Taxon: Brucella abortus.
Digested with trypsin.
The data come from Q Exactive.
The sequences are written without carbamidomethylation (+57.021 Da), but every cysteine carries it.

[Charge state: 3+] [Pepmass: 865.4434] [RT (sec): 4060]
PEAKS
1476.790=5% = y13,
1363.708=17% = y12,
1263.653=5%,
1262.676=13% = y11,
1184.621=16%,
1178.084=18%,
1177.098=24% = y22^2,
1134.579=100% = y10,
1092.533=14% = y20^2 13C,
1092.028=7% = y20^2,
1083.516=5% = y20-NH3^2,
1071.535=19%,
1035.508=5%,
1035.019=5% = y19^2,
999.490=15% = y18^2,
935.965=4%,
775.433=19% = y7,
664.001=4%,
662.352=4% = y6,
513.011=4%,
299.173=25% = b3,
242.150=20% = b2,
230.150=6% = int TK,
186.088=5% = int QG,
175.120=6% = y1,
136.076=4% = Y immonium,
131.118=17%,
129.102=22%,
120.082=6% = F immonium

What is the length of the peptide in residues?
24 residues.

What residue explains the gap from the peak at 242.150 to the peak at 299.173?
With a residue mass of 57.021, glycine (G) matches the gap of 57.023.

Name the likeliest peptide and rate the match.
IQGLNAGADDYLTKPFDLSELSAR, 99%

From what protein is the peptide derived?
Two component response regulator (BruAb2_0224, Q579L9), residues 88 to 111.

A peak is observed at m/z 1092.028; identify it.
Peak at m/z 1092.028, assigned y20^2: the last 20 residues (NAGADDYLTKPFDLSELSAR), charge 2+.